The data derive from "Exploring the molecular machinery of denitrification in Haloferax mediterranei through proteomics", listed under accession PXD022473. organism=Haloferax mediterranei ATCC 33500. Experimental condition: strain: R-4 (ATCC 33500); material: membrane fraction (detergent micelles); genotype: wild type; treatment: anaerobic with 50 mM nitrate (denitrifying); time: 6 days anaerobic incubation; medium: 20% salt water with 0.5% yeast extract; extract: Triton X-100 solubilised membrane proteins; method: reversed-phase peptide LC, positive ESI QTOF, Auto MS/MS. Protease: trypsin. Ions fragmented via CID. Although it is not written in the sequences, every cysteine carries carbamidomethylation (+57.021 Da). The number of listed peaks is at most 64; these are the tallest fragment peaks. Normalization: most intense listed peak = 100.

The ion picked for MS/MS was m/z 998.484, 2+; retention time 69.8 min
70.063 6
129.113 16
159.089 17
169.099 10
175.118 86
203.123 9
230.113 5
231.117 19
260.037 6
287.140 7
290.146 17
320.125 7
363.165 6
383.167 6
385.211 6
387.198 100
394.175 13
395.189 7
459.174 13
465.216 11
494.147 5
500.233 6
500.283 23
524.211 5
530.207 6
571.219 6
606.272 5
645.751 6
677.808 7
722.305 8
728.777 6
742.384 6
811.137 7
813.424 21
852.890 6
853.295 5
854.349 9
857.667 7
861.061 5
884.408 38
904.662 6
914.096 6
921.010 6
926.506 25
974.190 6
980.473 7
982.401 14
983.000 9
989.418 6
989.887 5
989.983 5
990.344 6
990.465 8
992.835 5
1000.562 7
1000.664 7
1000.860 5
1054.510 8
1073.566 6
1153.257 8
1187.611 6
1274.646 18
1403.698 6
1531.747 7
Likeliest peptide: VMYAQESNFIANQLPDR
How sure: 99%
Modifications: none
Formula: C87H134N24O28S
Explained intensity: 55%
Cleavages seen: 14 of 16
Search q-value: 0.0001
Residues the ladder does not order: V1-M2, N12-Q13
Annotation:
387.198,y3
175.118,y1
926.506,y8
500.283,y4
813.424,y7
231.117,b2
1274.646,y11
290.146,y2
129.113,Imm-R
394.175,b3
465.216,b4
203.123,a2
722.305,b6
1531.747,y13
742.384,y6
1073.566,y9
70.063,Imm-P
363.165,int. YAQ
1403.698,y12
1187.611,y10
989.983,precursor-NH3 2+